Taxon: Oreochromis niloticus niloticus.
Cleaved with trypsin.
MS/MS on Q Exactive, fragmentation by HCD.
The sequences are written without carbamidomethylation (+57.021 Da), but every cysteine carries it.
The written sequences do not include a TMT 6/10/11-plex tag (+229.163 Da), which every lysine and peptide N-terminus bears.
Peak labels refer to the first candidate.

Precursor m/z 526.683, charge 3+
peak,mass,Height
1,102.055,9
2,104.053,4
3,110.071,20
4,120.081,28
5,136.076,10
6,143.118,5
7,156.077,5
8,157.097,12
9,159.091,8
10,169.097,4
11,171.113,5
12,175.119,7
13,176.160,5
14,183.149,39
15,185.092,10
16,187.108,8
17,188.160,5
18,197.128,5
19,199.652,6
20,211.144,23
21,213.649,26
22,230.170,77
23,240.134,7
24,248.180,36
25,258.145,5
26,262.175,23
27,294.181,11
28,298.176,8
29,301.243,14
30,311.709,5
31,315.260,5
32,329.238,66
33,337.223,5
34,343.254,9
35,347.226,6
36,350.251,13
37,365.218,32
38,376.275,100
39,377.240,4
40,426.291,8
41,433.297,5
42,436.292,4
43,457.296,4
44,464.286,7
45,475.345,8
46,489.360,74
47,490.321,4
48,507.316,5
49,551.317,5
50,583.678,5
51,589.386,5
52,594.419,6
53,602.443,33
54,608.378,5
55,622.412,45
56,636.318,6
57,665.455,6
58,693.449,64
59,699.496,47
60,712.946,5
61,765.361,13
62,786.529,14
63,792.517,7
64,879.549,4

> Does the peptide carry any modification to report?
No modification to report.

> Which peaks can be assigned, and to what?
143.118  int. VA-CO
157.097  int. SP-CO
169.097  int. VS-H2O
171.113  int. VA
183.149  int. PL-CO
185.092  int. SP
187.108  int. VS
197.128  int. PV
211.144  int. PL
230.170  cleaved tag
240.134  int. AVS-H2O
258.145  int. AVS
294.181  int. PPV
298.176  int. SPL
301.243  a1
329.238  b1
350.251  y4^2
365.218  int. PPVA
376.275  y1
426.291  b2
464.286  int. PPVAV
489.360  y2
551.317  int. PPVAVS
594.419  a4
602.443  y3
622.412  b4
665.455  a5
693.449  b5
699.496  y4
786.529  y5
792.517  b6
879.549  b7

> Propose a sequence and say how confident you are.
#1 VPPVAVSPLIK (prob. 0.99)

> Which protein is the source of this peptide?
ATP synthase F(0) complex subunit e, mitochondrial (A0A669DCL6), residues 2 to 12 (shared; other genes: 1).